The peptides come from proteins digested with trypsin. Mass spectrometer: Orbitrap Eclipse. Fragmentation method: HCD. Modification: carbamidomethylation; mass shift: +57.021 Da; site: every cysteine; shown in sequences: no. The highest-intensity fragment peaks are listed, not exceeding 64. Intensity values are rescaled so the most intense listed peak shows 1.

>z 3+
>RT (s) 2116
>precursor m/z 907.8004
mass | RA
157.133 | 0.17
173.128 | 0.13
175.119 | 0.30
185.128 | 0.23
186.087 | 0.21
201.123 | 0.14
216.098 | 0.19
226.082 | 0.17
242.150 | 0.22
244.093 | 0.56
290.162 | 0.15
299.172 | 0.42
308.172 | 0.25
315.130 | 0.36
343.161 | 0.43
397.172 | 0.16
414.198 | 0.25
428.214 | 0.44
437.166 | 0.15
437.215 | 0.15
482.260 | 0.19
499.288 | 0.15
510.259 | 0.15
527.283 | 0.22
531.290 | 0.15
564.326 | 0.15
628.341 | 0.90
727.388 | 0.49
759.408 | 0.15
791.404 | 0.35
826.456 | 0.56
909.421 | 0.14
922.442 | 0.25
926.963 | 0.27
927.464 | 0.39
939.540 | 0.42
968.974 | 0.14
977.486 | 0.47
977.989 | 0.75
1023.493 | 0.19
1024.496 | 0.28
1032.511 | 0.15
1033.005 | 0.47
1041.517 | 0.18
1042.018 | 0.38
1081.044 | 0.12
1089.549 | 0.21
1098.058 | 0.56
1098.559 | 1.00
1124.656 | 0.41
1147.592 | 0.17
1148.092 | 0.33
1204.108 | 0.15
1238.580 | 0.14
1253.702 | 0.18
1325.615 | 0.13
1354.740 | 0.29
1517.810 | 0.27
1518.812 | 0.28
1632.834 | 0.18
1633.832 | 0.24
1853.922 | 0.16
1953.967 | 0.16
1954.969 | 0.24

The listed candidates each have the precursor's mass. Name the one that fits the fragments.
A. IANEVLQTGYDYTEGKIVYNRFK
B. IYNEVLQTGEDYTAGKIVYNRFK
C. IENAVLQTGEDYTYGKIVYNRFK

It's A: IANEVLQTGYDYTEGKIVYNRFK. Looking at matched b and y ions, we get 21 for A, 5 for B and 13 for C.

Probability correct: 99%
Annotation: 157.133: a2, 185.128: b2, 186.087: internal AN, 216.098: internal NE-CO, 226.082: internal NE-H2O, 242.150: internal LQ, 244.093: internal NE, 299.172: b3, 315.130: internal ANE, 343.161: internal NEV, 414.198: internal ANEV, 428.214: b4, 437.166: internal TGYD, 499.288: a5, 510.259: b5-NH3, 527.283: b5, 564.326: y4, 727.388: y5, 759.408: y12 2+, 826.456: y6, 926.963: y15 2+, 927.464: y15 2+ isotope, 939.540: y7, 968.974: y16-NH3 2+, 977.486: y16 2+, 977.989: y16 2+ isotope, 1032.511: y17-H2O 2+, 1033.005: y17-NH3 2+, 1041.517: y17 2+, 1042.018: y17 2+ isotope, 1089.549: b10, 1098.058: y18 2+, 1098.559: y18 2+ isotope, 1124.656: y9, 1147.592: y19 2+, 1148.092: y19 2+ isotope, 1253.702: y10, 1354.740: y11, 1517.810: y12, 1518.812: y12 isotope, 1632.834: y13, 1633.832: y13 isotope, 1953.967: y16, 1954.969: y16 isotope